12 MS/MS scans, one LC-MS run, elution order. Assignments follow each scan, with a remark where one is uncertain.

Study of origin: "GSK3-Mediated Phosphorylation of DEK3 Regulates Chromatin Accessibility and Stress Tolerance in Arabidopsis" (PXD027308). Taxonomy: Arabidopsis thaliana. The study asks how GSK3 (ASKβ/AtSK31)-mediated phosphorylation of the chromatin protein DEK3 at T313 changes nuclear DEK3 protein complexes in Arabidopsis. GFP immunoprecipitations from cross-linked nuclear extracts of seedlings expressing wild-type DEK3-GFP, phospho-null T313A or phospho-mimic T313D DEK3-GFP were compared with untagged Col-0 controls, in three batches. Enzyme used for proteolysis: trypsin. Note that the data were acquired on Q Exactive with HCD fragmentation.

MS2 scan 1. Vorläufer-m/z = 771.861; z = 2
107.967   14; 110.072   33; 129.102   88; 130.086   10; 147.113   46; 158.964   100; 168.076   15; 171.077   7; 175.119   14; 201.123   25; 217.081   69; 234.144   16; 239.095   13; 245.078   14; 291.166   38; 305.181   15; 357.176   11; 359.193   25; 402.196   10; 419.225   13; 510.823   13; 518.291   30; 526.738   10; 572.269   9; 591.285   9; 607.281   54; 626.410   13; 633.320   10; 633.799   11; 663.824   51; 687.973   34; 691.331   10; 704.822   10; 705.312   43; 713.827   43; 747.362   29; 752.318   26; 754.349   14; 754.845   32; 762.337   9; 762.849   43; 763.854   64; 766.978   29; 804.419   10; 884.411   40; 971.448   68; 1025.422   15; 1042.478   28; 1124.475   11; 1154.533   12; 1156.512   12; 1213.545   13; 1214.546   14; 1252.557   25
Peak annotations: 129.102: y1-H2O, 217.081: b2, 971.448: y9, 607.281: y12++, 663.824: y13++, 147.113: y1, 762.849: precursor-H2O++, 884.411: y8, 291.166: y3, 110.072: H immonium, 518.291: y5, 747.362: y7, 1042.478: y10, 1252.557: b12, 234.144: y2, 1025.422: b10, 1214.546: y12 isotope, 419.225: y4, 1213.545: y12, 1156.512: y11, 1124.475: b11, 633.320: y6, 130.086: y1-NH3, 402.196: y4-NH3, 572.269: b6
Ranking: {"SELGNASHNDVQGSK": 0.99}

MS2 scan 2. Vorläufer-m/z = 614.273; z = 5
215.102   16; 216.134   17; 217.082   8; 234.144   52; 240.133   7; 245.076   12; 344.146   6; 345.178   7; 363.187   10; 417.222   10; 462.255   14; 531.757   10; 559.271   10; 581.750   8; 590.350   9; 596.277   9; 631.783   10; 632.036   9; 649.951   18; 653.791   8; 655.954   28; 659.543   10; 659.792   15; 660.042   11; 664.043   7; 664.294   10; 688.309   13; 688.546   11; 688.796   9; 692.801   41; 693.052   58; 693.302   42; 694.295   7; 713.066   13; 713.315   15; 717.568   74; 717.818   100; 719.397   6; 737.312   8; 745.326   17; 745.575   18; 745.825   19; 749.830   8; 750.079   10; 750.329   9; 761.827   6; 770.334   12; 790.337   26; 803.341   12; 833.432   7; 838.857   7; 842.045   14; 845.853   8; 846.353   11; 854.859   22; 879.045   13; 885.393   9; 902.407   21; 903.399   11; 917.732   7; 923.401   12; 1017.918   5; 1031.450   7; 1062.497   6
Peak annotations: 234.144: y2, 655.954: y17+++, 790.337: y14++, 854.859: y15++, 216.134: y2-H2O, 842.045: y22+++, 462.255: y4, 770.334: y20+++, 923.401: y24+++, 846.353: y15-NH3++, 531.757: y9++, 363.187: y3, 417.222: y7++, 596.277: y10++, 590.350: y5, 845.853: y15-H2O++, 737.312: y19+++, 653.791: y11++, 345.178: y3-H2O, 694.295: y18+++, 833.432: y7, 1062.497: y9, 761.827: y13++, 344.146: EVD internal, 719.397: y6
Ranking: {"AEVDESKVEDEKEGSEDENDNEKVESK": 0.99}

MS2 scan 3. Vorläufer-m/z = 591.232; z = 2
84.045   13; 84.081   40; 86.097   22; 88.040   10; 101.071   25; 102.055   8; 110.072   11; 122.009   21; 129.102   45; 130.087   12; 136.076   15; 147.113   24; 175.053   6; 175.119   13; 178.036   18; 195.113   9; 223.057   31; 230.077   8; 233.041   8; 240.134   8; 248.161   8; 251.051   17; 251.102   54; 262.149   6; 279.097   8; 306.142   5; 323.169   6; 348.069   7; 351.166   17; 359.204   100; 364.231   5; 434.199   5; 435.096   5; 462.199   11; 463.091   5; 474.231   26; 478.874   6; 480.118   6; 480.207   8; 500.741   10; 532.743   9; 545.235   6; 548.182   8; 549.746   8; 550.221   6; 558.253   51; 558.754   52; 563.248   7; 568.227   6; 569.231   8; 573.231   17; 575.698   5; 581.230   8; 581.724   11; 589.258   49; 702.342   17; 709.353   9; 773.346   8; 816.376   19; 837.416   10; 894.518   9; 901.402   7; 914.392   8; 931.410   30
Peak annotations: 359.204: y3, 589.258: y5, 223.057: a2, 931.410: y8, 474.231: y4, 86.097: L/I immonium, 122.009: a1, 816.376: y7, 251.051: b2, 702.342: y6, 175.119: y1, 88.040: D immonium, 233.041: b2-H2O, 914.392: y8-NH3, 348.069: b3-H2O, 480.118: b4, 262.149: y2, 463.091: b4-NH3
Ranking: {"C[+45.9877]TDNLDDPSR": 0.90}

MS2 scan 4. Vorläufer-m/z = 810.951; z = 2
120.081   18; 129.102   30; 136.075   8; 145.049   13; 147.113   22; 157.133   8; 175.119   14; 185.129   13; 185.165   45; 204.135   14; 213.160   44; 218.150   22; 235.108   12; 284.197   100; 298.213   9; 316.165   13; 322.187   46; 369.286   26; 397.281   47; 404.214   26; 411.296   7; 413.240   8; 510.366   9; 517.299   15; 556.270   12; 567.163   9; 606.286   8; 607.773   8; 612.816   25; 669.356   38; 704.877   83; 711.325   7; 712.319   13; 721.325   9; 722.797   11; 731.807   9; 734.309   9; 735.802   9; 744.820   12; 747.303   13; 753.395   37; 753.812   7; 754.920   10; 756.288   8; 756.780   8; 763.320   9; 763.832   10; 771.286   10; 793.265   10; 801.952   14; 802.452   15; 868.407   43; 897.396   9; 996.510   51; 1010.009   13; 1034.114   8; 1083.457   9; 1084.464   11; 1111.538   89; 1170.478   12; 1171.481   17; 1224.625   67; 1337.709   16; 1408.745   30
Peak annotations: 284.197: b3, 1111.538: y9, 704.877: y12++, 1224.625: y10, 996.510: y8, 397.281: b4, 322.187: y2, 185.165: a2, 213.160: b2, 669.356: y11++, 753.395: y6, 1408.745: y12, 369.286: a4, 612.816: y10++, 120.081: F immonium, 1337.709: y11, 802.452: precursor-H2O++ isotope, 175.119: y1, 801.952: precursor-H2O++, 185.129: AL internal, 556.270: y9++, 298.213: ALI internal, 510.366: b5, 413.240: ALID internal, 157.133: AL-CO internal
Ranking: {"LVALIDKDSSKEFR": 0.99}

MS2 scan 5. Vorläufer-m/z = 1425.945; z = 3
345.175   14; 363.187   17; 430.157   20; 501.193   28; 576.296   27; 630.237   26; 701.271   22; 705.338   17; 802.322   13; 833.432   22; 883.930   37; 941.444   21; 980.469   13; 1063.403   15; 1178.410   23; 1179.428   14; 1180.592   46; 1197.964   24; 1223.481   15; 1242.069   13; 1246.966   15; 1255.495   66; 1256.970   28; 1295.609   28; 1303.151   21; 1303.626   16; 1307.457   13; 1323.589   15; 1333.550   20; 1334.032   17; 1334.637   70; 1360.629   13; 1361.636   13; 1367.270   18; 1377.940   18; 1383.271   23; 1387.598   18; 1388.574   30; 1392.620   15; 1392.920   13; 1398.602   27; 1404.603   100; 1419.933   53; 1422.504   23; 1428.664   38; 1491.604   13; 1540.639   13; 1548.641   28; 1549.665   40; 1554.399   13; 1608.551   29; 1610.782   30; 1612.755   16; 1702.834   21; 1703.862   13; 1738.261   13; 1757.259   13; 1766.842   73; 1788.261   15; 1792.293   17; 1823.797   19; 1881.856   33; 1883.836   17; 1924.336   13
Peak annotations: 1404.603: precursor-CH4SO+++, 1766.842: y16, 1334.637: y24++, 1255.495: b23++, 1419.933: precursor-H2O+++, 1180.592: y10, 883.930: y16++, 1881.856: y17, 1610.782: y14, 1608.551: b15, 1295.609: y11, 501.193: b5, 1548.641: b29++, 576.296: y5, 630.237: b6, 1197.964: b22++, 1422.504: b13, 1178.410: b11, 701.271: b7, 833.432: y7, 941.444: y17++, 430.157: b4, 1333.550: b25++, 1823.797: y33++, 1387.598: y38+++, 705.338: y6, 363.187: y3, 1063.403: b10, 1246.966: b23-NH3++, 1788.261: y32++, 345.175: y3-H2O, 1307.457: b12, 1242.069: y22++, 980.469: y8, 802.322: b8
Ranking: {"DEGQAEATNM(+15.99)DEDADGKKEQTDDGVSVEDTVM(+15.99)KENVESK": 0.99}

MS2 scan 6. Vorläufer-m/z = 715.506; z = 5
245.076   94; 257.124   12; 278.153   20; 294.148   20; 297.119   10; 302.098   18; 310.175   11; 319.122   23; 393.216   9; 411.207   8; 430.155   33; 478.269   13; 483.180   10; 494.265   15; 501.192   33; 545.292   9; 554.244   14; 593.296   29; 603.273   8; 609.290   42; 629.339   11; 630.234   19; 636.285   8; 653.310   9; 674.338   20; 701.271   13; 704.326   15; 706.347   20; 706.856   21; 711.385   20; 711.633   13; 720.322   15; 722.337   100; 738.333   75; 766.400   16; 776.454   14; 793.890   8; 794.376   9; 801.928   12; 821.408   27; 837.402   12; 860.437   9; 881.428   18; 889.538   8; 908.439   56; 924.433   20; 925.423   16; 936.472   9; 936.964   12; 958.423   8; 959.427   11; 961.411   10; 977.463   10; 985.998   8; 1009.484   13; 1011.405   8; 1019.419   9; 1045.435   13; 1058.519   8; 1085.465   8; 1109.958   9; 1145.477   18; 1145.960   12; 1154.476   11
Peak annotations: 245.076: b2, 738.333: y6, 609.290: y5, 501.192: b5, 430.155: b4, 674.338: y6-CH4SO, 924.433: y8, 294.148: y2, 630.234: b6, 302.098: b3, 720.322: y6-H2O, 494.265: y4, 701.271: b7, 837.402: y7, 257.124: GQA internal, 483.180: b5-H2O, 545.292: y5-CH4SO, 860.437: y8-CH4SO, 393.216: y3
Ranking: {"DEGQAEATNMDEDADGKKEQTDDGVSVEDTVM(+15.99)K": 0.45, "DEGQAEATNM(+15.99)DEDADGKKEQTDDGVSVEDTVMK": 0.45}

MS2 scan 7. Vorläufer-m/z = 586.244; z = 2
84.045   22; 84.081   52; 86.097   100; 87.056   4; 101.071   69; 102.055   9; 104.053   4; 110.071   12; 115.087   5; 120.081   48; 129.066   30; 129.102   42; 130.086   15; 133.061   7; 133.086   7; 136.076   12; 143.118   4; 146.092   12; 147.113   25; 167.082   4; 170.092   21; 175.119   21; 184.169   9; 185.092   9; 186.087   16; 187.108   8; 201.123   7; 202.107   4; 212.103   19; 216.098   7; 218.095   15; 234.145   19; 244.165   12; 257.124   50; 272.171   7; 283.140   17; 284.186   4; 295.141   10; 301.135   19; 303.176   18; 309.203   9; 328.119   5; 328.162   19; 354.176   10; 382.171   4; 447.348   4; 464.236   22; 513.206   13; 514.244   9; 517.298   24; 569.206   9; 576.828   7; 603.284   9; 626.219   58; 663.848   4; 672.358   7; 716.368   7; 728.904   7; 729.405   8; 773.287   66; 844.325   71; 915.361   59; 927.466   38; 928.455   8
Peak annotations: 844.325: y7, 101.071: a2, 773.287: y6, 915.361: y8, 626.219: y5, 257.124: b3, 120.081: F immonium, 129.066: b2, 84.045: Q-NH3 immonium, 175.119: y1, 328.162: b4, 186.087: GQ internal, 603.284: b7, 104.053: M immonium, 382.171: b5-NH3, 87.056: N immonium
Ranking: {"AGQAAFGNMC[+45.9877]R": 0.90}

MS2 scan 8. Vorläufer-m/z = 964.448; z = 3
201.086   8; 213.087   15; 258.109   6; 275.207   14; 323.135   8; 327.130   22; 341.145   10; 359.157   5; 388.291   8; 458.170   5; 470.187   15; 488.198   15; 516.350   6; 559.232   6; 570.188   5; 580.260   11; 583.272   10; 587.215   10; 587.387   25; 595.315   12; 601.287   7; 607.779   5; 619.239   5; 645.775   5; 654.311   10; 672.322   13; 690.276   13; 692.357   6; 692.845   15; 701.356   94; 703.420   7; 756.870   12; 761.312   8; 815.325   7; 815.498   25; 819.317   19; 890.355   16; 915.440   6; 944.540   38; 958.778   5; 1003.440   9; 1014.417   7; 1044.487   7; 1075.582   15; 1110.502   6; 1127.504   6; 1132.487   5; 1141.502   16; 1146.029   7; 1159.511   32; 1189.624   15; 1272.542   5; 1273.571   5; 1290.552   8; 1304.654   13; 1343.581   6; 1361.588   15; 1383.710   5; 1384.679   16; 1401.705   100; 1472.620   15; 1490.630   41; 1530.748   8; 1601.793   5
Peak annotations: 1401.705: y12, 701.356: y12++, 1490.630: b13, 944.540: y8, 1159.511: b10, 815.498: y7, 587.387: y5, 327.130: PDN internal, 1141.502: b10-H2O, 1384.679: y12-NH3, 488.198: b4, 1361.588: b12, 692.845: y12-NH3++, 470.187: b4-H2O, 1075.582: y9, 1189.624: y10, 1472.620: b13-H2O, 213.087: b2-H2O, 275.207: y2, 1304.654: y11, 672.322: b6, 756.870: y13-H2O++, 595.315: y10++, 580.260: b10++, 341.145: b3-H2O, 583.272: b5-H2O, 587.215: PDNME internal, 654.311: b6-H2O, 1530.748: y13, 1290.552: b11, 388.291: y3, 201.086: AE internal, 601.287: b5, 1146.029: y20++, 1044.487: b9, 258.109: QE internal, 1110.502: y19++, 915.440: b8, 1343.581: b12-H2O, 516.350: y4, 692.357: y12-H2O++, 458.170: PDNM internal, 958.778: precursor-NH3+++, 359.157: b3, 645.775: b11++, 1601.793: y14, 1272.542: b11-H2O
Ranking: {"ETQELAKDEDMAEPDNMEIDAQIKK": 0.99}

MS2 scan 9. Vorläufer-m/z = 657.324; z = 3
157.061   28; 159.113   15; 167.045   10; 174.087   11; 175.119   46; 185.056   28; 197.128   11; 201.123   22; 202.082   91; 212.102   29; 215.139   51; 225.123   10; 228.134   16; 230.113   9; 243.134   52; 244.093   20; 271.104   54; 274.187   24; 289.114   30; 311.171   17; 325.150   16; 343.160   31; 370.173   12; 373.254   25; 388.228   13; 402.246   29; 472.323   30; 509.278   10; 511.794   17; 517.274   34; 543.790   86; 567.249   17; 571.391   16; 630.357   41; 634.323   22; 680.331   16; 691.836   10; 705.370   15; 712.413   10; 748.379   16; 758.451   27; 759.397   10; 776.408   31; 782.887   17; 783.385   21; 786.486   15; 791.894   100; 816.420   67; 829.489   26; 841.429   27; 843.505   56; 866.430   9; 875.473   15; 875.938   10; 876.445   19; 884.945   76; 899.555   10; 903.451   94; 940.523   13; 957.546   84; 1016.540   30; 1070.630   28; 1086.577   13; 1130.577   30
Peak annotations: 791.894: y14++, 903.451: y8, 202.082: b2, 884.945: y16++, 816.420: y7, 271.104: b3-H2O, 243.134: EL internal, 215.139: EL-CO internal, 175.119: y1, 630.357: y5, 517.274: y4, 343.160: DQV internal, 1016.540: y9, 289.114: b3, 1130.577: y10, 402.246: y3, 185.056: b2-NH3, 841.429: y15++, 274.187: y2, 201.123: SL internal, 634.323: y11++, 783.385: y14-NH3++, 244.093: DQ internal, 876.445: y16-H2O++ isotope, 782.887: y14-H2O++, 748.379: y13++, 228.134: NL internal, 370.173: b4-H2O, 174.087: a2, 759.397: y6, 875.938: y16-H2O++, 691.836: y12++, 225.123: EL-H2O internal
Ranking: {"SNSVSLDHNLSGELDQVR": 0.99}

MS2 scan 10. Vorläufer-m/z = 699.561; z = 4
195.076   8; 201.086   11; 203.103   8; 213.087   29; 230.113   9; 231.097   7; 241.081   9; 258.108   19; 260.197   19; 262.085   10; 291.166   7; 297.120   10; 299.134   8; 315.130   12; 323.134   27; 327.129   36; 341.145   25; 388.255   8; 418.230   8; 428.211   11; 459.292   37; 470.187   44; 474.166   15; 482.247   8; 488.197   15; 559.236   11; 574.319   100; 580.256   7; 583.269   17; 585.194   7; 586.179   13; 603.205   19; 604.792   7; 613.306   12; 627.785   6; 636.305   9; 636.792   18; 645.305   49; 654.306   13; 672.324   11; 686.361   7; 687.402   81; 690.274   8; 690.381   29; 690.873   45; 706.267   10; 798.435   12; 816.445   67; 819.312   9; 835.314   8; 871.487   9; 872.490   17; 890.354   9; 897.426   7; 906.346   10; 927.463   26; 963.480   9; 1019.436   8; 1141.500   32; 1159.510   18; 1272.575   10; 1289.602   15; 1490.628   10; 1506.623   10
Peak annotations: 574.319: y5, 687.402: y6, 816.445: y7, 645.305: y11++, 470.187: b4-H2O, 459.292: y4, 327.129: PDN internal, 1141.500: b10-H2O, 213.087: b2-H2O, 341.145: b3-H2O, 603.205: PDNM(+15.99)E internal, 260.197: y2, 258.108: QE internal, 1159.510: b10, 636.792: y11-NH3++, 583.269: b5-H2O, 1289.602: y11, 474.166: PDNM(+15.99) internal, 488.197: b4, 654.306: b6-H2O, 315.130: DAQ internal, 798.435: y7-H2O, 613.306: y11-CH4SO++, 428.211: IDAQ internal, 201.086: AE internal, 672.324: b6, 1506.623: b13, 1272.575: y11-NH3, 262.085: NM(+15.99) internal, 963.480: y8, 230.113: TQ internal, 636.305: y11-H2O++, 482.247: y8++, 203.103: a2, 388.255: y3, 580.256: b10++, 231.097: b2, 897.426: b8-H2O
Ranking: {"ETQELAKDEDM(+15.99)AEPDNM(+15.99)EIDAQIK": 0.99}

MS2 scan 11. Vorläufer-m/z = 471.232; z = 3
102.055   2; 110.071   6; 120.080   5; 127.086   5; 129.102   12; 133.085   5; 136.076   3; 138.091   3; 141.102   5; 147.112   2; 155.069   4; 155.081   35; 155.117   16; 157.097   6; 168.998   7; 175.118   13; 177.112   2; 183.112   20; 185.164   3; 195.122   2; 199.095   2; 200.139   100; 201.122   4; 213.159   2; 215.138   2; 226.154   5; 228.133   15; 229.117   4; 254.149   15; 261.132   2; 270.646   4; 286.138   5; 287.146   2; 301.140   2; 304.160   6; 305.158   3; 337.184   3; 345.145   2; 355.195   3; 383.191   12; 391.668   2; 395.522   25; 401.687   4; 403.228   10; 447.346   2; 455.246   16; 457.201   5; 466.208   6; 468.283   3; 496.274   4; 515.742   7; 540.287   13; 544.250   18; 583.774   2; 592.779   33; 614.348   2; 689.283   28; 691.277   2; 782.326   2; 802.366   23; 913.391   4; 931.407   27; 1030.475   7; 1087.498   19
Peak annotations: 200.139: a2, 155.081: PG internal, 592.779: y10++, 689.283: y5, 931.407: y7, 395.522: y10+++, 802.366: y6, 1087.498: y9, 544.250: y9++, 228.133: b2, 254.149: PGV internal, 175.118: y1, 540.287: y4, 383.191: PGVE internal, 129.102: GV-CO internal, 403.228: y3, 1030.475: y8, 515.742: y8++, 304.160: y2, 466.208: y7++, 157.097: GV internal, 110.071: H immonium, 286.138: GVE internal, 127.086: PG-CO internal, 457.201: y7-H2O++, 270.646: y4++, 401.687: y6++, 496.274: PGVEL internal, 201.122: VE-CO internal, 229.117: VE internal, 913.391: y7-H2O, 583.774: y10-H2O++, 345.145: y5++, 102.055: E immonium
Ranking: {"NLPGVELC[+45.9877]HVER": 0.90}

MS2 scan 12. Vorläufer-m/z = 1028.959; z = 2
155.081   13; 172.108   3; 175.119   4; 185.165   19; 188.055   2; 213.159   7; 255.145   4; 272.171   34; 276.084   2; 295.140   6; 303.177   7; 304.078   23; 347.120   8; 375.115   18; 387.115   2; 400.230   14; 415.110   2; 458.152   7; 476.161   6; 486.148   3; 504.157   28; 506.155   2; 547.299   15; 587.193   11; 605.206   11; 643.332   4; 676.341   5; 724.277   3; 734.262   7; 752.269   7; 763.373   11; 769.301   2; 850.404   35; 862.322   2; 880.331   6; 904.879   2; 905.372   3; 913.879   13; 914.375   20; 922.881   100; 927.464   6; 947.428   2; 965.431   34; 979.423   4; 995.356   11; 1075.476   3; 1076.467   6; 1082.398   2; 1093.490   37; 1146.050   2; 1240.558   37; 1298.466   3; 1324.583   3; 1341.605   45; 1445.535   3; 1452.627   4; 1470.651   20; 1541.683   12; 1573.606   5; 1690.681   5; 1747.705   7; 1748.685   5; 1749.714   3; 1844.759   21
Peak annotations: 922.881: y16++, 1341.605: y11, 1240.558: y10, 1093.490: y9, 850.404: y7, 965.431: y8, 272.171: y2, 504.157: PGC[+45.9877]AE internal, 304.078: PGC[+45.9877] internal, 1844.759: y16, 1470.651: y12, 914.375: y16-NH3++, 185.165: a2, 375.115: PGC[+45.9877]A internal, 547.299: y4, 400.230: y3, 913.879: y16-H2O++, 155.081: PG internal, 1541.683: y13, 763.373: y6, 605.206: PGC[+45.9877]AET internal, 213.159: b2, 1747.705: y15, 1076.467: y9-NH3, 676.341: y5, 1690.681: y14, 1452.627: y12-H2O, 175.119: y1, 979.423: y17++, 255.145: y2-NH3, 1324.583: y11-NH3, 947.428: y8-H2O
Ranking: {"VIPGC[+45.9877]AETFQDSSEFQPR": 0.90}